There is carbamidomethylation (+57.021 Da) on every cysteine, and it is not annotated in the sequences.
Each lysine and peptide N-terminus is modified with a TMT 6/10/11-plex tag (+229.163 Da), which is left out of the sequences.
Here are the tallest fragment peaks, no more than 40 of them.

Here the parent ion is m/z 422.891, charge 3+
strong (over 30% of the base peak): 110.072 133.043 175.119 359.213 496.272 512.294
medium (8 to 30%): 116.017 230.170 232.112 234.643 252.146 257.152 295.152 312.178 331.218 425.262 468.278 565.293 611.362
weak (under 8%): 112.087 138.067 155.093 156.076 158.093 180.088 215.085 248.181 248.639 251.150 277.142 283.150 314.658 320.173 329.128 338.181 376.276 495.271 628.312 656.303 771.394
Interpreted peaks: imm(H) 110.072; imm(R-NH3) 112.087; imm(C(cam)) 133.043; y1-NH3 158.093; y1 175.119; cleaved tag 230.170; b2++ 248.639; int(IH) 251.150; y2-NH3 295.152; y2 312.178; int(SIH-H2O) 320.173; a1 331.218; int(SIH) 338.181; b1 359.213; y3 425.262; a2 468.278; y4-NH3 495.271; b2 496.272; y4 512.294; y5 611.362; a3 628.312; b3 656.303; y6 771.394
Top candidate: EHCVSIHR, 99%
Formula: C50[13C]4H88N17[15N]O15S; Backbone bonds with an ion: 7 of 7; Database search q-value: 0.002; Protein: Non-receptor tyrosine-protein kinase TYK2 (TYK2, P29597); Residues: 390-397; Species: Homo sapiens; Observed mass: 1265.651 Da; Order not fixed by the main ion series: none

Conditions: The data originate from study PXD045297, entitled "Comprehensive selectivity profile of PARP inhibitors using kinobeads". The specimen is from Homo sapiens. Conditions of this sample: material: lysate mix of HEK293, K-562, HepG2 cells and placenta; method: kinobeads pull-down, TMT labelled. Peptides were produced with trypsin as the protease.